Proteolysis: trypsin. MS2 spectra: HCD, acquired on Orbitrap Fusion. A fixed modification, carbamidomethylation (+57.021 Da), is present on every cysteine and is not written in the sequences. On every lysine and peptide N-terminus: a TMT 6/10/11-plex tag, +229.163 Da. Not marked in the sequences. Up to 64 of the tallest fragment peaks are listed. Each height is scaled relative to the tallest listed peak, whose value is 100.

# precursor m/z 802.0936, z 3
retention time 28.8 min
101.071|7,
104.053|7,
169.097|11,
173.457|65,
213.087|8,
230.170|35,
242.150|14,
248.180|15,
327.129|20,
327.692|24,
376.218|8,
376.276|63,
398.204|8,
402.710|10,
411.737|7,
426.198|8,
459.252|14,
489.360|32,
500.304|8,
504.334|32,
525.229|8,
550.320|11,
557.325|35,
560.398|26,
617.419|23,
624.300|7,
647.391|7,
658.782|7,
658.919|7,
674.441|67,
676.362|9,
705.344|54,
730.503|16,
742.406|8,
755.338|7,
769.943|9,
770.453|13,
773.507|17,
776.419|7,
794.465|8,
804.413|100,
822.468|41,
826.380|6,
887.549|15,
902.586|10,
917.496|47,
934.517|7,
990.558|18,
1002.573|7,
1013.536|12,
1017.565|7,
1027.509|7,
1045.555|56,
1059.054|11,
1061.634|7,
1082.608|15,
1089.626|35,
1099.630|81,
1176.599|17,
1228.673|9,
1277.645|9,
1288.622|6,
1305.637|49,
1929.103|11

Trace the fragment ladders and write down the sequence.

The precursor, m/z 802.0936 with charge state 3+, has neutral mass 2403.259 Da.

Reading the y ions from the C-terminus, with water plus a proton (19.018) as the start:
y1 376.276: +357.258 = K(+229.16)
y2 489.360: +113.084 = L/I
y3 560.398: +71.038 = A
y4 674.441: +114.043 = N
y5 773.507: +99.066 = V
y6 887.549: +114.042 = N
y7 1002.573: +115.024 = D
y8 1099.630: +97.057 = P
y9 1228.673: +129.043 = E
Intact peptide (MH+) less the final y ion: 1175.59 = a gap, not read here

Series: b; read from: N-terminus; start: a proton (1.007):
b? 705.344: +704.337 = a gap, not read here
b? 804.413: +99.069 = V
b? 917.496: +113.083 = L/I
b? 1045.555: +128.059 = Q
b? 1176.599: +131.044 = M
b? 1305.637: +129.038 = E

From these steps alone: <704.337>VLQMEPDNVNALK. Read L as L or I.

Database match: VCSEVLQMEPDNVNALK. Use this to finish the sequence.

[TMT6plex]-VC[Carbamidomethyl]SE weighs 704.337, for the gap of 704.337.
Whole peptide: calculated 2403.254 Da, measured 2403.259.

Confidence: confident
Fragment matches: 101.071 (imm Q) | 104.053 (imm M) | 213.087 (internal-PD) | 230.170 (cleaved tag) | 242.150 (internal-LQ) | 327.129 (internal-PDN) | 376.276 (y1) | 426.198 (internal-PDNV) | 489.360 (y2) | 550.320 (y8^2+) | 560.398 (y3) | 674.441 (y4) | 705.344 (b4) | 773.507 (y5) | 776.419 (a5) | 804.413 (b5) | 887.549 (y6) | 917.496 (b6) | 1002.573 (y7) | 1017.565 (a7) | 1045.555 (b7) | 1082.608 (y8-NH3) | 1099.630 (y8) | 1176.599 (b8) | 1228.673 (y9) | 1277.645 (a9) | 1288.622 (b9-NH3) | 1305.637 (b9)